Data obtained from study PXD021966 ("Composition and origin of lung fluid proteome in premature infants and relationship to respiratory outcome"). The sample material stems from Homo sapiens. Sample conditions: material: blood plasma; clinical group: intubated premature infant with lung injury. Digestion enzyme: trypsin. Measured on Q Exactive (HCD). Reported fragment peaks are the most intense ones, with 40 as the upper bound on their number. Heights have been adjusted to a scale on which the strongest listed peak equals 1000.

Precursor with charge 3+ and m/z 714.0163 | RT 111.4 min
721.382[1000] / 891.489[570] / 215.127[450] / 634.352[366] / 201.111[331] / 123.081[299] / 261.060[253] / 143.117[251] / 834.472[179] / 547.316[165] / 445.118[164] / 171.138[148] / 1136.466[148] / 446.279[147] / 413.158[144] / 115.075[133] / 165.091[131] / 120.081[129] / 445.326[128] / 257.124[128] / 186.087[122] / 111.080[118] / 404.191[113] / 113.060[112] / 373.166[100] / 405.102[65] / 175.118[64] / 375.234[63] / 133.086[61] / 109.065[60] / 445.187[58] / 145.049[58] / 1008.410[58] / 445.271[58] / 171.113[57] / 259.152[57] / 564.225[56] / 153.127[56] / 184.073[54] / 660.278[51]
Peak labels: y1 +R 175.118; y3 +SL 375.234; y5 +TA 547.316; y6 +S 634.352; y7 +S 721.382; y8 +I 834.472; y9 +G 891.489; b2 +(+57.02)-AG 186.087; b3 +A 257.124; b4 +F 404.191; b5 +C(+57.02) 564.225; b9 1008.410; b11 +AG 1136.466; y4-NH3 2+ 215.127; internal-GL-CO 143.117; internal-GL 171.113; immonium F 120.081
Leading candidate: (+57.02)-AGAFC(+57.02)LSEDAGLGISSTASLR - 0.70
Precursor neutral mass: 2139.027 Da